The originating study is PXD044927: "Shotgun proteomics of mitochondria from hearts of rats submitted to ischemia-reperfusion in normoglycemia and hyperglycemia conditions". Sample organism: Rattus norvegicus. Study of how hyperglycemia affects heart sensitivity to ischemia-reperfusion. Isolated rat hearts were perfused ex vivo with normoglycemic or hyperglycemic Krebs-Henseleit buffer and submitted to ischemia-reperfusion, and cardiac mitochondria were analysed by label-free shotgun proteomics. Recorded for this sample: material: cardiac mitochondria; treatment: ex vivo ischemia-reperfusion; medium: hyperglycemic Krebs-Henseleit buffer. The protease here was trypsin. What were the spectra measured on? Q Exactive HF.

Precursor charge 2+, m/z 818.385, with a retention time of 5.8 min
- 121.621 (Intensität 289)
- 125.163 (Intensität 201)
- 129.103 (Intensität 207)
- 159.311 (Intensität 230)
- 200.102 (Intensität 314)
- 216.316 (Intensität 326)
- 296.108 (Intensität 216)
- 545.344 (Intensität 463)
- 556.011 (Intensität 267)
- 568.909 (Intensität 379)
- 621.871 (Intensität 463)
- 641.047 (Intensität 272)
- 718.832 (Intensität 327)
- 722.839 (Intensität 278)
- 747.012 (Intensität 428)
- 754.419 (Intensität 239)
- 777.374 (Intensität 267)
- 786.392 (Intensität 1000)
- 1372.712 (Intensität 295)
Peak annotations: 545.344 -> y4, 718.832 -> y11++, 200.102 -> b2, 129.103 -> y1-H2O
Best candidate: AQNEEM[Oxidation]EKDLREK, about even
Observed mass: 1634.755 Da